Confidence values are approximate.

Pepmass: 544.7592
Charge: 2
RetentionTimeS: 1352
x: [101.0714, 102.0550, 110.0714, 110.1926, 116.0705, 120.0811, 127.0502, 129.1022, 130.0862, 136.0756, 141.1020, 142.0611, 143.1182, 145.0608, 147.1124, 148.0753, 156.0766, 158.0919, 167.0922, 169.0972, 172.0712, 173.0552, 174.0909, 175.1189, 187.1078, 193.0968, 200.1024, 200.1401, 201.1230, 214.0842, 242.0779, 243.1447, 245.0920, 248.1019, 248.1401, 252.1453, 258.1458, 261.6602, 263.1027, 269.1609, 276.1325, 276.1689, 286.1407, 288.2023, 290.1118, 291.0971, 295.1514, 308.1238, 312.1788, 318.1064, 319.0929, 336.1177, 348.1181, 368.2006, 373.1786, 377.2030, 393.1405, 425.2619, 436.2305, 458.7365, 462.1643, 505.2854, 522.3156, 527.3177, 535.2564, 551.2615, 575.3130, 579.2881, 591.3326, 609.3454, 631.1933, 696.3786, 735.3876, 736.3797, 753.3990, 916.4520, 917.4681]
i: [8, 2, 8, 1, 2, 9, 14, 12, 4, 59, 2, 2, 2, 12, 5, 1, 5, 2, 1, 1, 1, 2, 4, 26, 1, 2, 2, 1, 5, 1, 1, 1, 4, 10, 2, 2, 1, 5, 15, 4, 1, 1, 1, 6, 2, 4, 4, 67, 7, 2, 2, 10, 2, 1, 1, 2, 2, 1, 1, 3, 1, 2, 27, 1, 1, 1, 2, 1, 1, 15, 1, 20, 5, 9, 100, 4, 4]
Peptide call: (cam)-DYGSSPLHR
Certainty: 80%
Also possible: D(cam)YGSSPLHR - 10%
Protein's organism: Mus musculus
Measured neutral mass: 1087.504 Da
Interpreted peaks (best match): {"110.0714": "immonium H", "136.0756": "immonium Y", "145.0608": "a(1)", "158.0919": "y(1)-NH3", "173.0552": "b(1)", "175.1189": "y(1)", "261.6602": "y(4) 2+", "295.1514": "y(2)-NH3", "308.1238": "a(2)", "312.1788": "y(2)", "318.1064": "b(2)-H2O", "336.1177": "b(2)", "368.2006": "y(7)-H2O 2+", "377.2030": "y(7) 2+", "393.1405": "b(3)", "425.2619": "y(3)", "458.7365": "y(8) 2+", "462.1643": "b(4)-H2O", "505.2854": "y(4)-NH3", "522.3156": "y(4)", "591.3326": "y(5)-H2O", "609.3454": "y(5)", "696.3786": "y(6)", "735.3876": "y(7)-H2O", "736.3797": "y(7)-NH3", "753.3990": "y(7)"}

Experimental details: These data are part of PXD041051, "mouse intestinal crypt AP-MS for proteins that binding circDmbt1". The sample was sourced from Mus musculus. Biotin-coupled circDmbt1 or control RNA probe bound to avidin magnetic beads, incubated with intestinal crypt protein extract; bound proteins eluted, silver stained and analysed by LC-MS/MS on a Q Exactive. Recorded for this sample: material: intestinal crypt protein extract; treatment: control RNA probe pull-down; extract: biotin RNA probe pull-down eluate. Peptides were generated by digestion with trypsin. Tandem mass spectra were obtained on Q Exactive by means of HCD fragmentation.